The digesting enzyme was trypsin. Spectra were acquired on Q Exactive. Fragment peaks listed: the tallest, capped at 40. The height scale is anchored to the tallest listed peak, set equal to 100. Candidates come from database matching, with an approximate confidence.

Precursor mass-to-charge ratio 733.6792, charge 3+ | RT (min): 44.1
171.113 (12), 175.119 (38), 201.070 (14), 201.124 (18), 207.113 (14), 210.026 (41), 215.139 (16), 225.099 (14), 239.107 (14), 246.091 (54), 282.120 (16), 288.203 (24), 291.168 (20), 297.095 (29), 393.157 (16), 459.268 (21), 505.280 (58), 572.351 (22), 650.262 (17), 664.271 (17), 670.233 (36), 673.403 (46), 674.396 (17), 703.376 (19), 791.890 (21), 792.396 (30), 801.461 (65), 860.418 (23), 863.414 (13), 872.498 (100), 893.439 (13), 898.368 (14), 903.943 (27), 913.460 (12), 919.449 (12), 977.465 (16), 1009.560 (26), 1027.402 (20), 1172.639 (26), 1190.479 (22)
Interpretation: MNFSHGSHEYHAQTIANVR, probability 99%
Mods: none; Precursor neutral mass: 2198.016 Da; Order taken from the database: M1-N2, G6-H8, A16-V18
What each peak is:
- y1, 175.119
- y4, 459.268
- y5, 572.351
- y6, 673.403
- y7, 801.461
- y8, 872.498
- y9, 1009.560
- y9^2+, 505.280
- y10, 1172.639
- y14^2+, 791.890
- y15^2+, 860.418
- y16^2+, 903.943
- y17^2+, 977.465
- b2, 246.091
- b3, 393.157
- b8, 898.368
- b9, 1027.402
- b10, 1190.479
- b11^2+, 664.271
- internal TI, 215.139
- internal SH, 225.099
- internal SHG, 282.120
- y14^2+ 13C, 792.396